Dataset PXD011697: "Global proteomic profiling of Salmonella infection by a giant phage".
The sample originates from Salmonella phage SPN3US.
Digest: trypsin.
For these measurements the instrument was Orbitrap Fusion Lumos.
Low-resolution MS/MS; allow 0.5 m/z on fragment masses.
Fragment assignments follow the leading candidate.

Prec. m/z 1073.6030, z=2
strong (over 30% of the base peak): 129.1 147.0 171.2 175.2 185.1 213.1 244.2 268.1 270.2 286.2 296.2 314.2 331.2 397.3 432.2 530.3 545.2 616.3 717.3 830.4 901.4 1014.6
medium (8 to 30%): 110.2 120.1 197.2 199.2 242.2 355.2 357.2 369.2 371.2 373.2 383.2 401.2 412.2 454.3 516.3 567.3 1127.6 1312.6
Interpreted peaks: 129.1 (y1-18) | 147.0 (y1) | 185.1 (a2) | 213.1 (b2) | 244.2 (y2) | 286.2 (a3) | 296.2 (b3-18) | 314.2 (b3) | 331.2 (y3) | 397.3 (b4-18) | 432.2 (y4) | 516.3 (b5) | 545.2 (y5) | 616.3 (y6) | 717.3 (y7) | 830.4 (y8) | 901.4 (y9) | 1014.6 (y10) | 1127.6 (y11) | 1312.6 (y13)
Proposed peptide: VLTTTSGSSANLLALTALTSPK
Confidence in the match: 0.99
Modified residues: none
Theoretical neutral mass: 2145.1893 Da
Share of listed intensity explained: 63%
Backbone bonds with an ion: 15 of 21
Precursor neutral mass: 2145.191 Da